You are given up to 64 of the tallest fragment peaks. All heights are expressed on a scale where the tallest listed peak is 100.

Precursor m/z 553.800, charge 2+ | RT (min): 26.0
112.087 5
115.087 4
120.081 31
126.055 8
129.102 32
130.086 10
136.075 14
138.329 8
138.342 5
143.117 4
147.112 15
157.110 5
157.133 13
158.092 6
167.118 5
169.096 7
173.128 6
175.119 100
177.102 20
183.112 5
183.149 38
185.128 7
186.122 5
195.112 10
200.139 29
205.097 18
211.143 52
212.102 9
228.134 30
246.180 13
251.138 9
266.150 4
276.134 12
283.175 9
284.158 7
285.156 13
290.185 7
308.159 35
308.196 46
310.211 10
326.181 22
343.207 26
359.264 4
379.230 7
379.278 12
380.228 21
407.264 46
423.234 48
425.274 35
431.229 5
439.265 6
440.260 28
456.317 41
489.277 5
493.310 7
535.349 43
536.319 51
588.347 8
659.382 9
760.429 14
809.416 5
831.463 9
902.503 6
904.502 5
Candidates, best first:
1) GFAATAVQVSR	99%
Formula: C48H79N15O15 | Share of listed intensity explained: 24% | From protein: Uncharacterized protein (PCOR1329_LOCUS83871, A0ABN9YBF9) | Precursor neutral mass: 1105.585 Da | Residues whose order the peaks leave open: G1-F2, Q8-S10
Marked peaks:
* 175.119 = y1+
* 489.277 = y4+
* 588.347 = y5+
* 659.382 = y6+
* 760.429 = y7+
* 831.463 = y8+
* 902.503 = y9+
* 205.097 = b2+
* 276.134 = b3+
* 158.092 = y1-NH3+
* 343.207 = y3-H2O+
* 177.102 = a2+
* 112.087 = imm(R-NH3)
* 120.081 = imm(F)

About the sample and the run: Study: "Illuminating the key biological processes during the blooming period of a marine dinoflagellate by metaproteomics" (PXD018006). The sample is from Prorocentrum donghaiense. Sample conditions: material: cells (field phytoplankton); setting: coastal sea, dinoflagellate bloom area; extract: tryptic peptides, high-pH reversed-phase fraction. The proteins had been digested by trypsin. Spectra were recorded on Q Exactive HF using HCD fragmentation.